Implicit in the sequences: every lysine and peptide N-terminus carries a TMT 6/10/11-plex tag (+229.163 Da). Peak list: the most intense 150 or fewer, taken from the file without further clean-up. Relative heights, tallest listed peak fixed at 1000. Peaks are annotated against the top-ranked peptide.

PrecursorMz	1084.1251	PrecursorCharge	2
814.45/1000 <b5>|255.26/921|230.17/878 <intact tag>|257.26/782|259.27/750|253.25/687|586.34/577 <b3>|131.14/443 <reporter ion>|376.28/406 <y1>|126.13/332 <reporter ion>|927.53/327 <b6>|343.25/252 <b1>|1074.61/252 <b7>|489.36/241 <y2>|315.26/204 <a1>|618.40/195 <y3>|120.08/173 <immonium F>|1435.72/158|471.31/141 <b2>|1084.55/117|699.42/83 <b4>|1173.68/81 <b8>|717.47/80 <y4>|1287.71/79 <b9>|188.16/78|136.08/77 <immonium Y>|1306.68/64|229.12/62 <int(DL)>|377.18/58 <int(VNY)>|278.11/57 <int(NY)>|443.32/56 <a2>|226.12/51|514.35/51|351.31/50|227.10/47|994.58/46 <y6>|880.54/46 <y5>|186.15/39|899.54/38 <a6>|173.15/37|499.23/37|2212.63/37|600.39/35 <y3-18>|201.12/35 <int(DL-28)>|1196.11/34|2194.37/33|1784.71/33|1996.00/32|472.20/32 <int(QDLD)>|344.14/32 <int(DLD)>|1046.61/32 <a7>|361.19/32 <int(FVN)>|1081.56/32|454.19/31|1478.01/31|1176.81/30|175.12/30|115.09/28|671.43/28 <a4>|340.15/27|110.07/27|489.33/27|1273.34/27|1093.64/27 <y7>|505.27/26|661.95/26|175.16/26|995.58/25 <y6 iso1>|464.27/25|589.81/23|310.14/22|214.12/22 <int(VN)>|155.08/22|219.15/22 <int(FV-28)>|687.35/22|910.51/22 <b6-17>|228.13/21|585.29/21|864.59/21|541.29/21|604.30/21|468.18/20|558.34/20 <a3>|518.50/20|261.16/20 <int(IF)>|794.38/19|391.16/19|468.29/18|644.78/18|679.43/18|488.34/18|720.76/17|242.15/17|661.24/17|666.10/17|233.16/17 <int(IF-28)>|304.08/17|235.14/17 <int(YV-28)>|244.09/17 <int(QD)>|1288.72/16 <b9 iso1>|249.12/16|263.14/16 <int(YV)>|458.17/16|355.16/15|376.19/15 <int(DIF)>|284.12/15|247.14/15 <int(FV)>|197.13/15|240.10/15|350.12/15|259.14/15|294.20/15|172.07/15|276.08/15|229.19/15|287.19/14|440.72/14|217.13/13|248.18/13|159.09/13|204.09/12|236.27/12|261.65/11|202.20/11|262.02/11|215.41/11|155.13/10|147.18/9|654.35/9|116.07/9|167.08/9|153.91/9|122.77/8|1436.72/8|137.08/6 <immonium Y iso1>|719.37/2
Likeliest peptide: LQDLDIFVNYVEIK
Assignment confidence: 99%
Mods: only the fixed ones
Monoisotopic mass: 2166.2342 Da
Mass error: +0.7 ppm
Cleavages seen: 13 of 13
Measured neutral mass: 2166.236 Da

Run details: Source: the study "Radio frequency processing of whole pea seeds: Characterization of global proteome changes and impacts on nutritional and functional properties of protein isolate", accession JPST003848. Biological source: Lathyrus oleraceus subsp. oleraceus. Recorded for this sample: material: seed protein isolate. Digestion: trypsin. The instrument was Q Exactive.